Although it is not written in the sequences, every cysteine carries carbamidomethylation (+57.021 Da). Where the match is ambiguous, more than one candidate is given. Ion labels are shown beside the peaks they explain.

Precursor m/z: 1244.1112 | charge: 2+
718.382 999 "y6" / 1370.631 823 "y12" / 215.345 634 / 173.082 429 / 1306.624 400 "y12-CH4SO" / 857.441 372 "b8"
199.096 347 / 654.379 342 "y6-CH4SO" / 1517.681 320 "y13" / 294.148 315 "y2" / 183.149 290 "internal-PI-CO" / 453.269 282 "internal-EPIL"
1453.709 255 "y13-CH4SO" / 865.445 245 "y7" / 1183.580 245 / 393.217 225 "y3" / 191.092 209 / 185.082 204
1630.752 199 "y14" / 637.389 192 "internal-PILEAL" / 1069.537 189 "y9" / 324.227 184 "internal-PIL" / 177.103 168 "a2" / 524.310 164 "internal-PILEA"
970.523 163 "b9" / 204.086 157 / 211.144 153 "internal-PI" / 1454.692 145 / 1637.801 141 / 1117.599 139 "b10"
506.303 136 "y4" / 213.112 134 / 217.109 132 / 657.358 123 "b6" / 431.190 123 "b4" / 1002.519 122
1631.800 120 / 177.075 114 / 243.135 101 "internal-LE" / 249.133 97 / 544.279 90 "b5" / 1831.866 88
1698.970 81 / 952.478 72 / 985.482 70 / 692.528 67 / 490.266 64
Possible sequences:
  GFEPILEALFGEDGFFPDIVM(ox)K: secure, 99%
PTMs: oxidation on M21
Elemental formula: C118H171N23O34S
Precursor error: -0.0 ppm
Bond coverage: 12 of 21
Protein: Apolipoprotein B-100 (apobb.2, A0A8M1RMK1)
Protein positions: 647-668
Precursor neutral mass: 2486.208 Da
Order not fixed by the main ion series: G1-P4, E7-A8, G11-D13, G14-F15, P17-D18, M21-K22

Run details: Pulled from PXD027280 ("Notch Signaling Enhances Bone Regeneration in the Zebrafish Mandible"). The material is from Danio rerio. The protease used was trypsin. Acquisition instrument: Q Exactive HF. Charge deconvolution was applied to those fragments whose charge was readable.